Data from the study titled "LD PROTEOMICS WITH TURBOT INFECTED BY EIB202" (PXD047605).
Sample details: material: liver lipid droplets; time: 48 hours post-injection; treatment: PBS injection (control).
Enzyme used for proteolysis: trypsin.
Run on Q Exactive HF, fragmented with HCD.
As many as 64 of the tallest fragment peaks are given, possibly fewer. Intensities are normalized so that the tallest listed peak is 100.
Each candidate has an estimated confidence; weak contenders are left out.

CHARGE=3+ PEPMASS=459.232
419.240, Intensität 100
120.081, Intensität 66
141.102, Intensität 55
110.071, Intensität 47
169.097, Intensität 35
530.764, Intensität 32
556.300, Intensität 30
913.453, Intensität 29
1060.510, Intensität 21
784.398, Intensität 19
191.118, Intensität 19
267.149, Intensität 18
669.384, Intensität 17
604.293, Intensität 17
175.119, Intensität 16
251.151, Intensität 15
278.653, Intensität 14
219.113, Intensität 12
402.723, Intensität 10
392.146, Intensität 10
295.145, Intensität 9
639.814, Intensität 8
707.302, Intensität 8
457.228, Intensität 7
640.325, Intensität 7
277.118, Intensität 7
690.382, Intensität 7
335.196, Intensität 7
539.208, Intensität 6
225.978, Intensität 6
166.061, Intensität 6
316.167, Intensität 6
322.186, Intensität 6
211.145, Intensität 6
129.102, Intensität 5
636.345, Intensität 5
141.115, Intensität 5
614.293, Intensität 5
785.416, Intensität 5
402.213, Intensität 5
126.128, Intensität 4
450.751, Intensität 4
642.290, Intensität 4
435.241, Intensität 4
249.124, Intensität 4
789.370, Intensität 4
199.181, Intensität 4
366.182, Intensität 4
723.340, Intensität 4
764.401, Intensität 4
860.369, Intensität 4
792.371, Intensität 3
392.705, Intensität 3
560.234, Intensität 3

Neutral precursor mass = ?
Taking the proton mass 1.00728 off the m/z and then multiplying by 3 gives 1374.674 Da.

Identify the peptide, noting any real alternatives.
1. PAFFEDLHPFR (confidence 99%)

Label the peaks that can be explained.
y3 = 419.240, F immonium = 120.081, a2 = 141.102, H immonium = 110.071, b2 = 169.097, y8++ = 530.764, y4 = 556.300, y7 = 913.453, y8 = 1060.510, y6 = 784.398, AF-CO internal = 191.118, FF-CO internal = 267.149, y5 = 669.384, y9++ = 604.293, y1 = 175.119, LH internal = 251.151, y4++ = 278.653, AF internal = 219.113, FED internal = 392.146, FF internal = 295.145, y10++ = 639.814, b6 = 707.302, y7++ = 457.228, FE internal = 277.118, y5++ = 335.196, b3 = 316.167, y2 = 322.186, y3-NH3 = 402.213, FE-CO internal = 249.124, AFF internal = 366.182, y6++ = 392.705